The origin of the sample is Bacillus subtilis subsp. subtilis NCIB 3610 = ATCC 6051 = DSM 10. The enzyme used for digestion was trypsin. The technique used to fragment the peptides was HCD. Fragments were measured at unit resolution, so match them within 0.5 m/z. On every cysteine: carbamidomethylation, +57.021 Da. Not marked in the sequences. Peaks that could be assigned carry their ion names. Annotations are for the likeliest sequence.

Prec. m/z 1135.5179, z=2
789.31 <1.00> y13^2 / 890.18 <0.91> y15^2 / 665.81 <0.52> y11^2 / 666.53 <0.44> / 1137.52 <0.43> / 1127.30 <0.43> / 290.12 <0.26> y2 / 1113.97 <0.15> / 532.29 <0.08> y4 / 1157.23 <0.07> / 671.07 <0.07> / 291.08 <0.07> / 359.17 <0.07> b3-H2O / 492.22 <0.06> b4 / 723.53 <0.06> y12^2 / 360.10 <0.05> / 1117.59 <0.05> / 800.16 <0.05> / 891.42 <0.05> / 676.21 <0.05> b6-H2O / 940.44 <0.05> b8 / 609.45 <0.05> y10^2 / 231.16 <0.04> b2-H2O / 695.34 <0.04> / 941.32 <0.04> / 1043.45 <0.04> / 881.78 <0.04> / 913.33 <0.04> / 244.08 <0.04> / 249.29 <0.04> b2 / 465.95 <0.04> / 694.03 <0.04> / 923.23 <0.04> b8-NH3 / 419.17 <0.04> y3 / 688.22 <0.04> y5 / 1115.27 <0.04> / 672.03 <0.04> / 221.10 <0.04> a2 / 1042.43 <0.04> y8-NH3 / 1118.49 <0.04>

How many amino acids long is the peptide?
The peptide has 19 residues.

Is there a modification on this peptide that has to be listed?
No modifications to list.

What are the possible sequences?
FTQDSDMDLSAEIERLEDR
Posterior probability: 99%

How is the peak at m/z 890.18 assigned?
m/z 890.18 is identified as y15^2, representing the last 15 residues (SDMDLSAEIERLEDR), charge 2+.

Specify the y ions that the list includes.
y2, y3, y4, y5, y10, y11, y12, y13 and y15.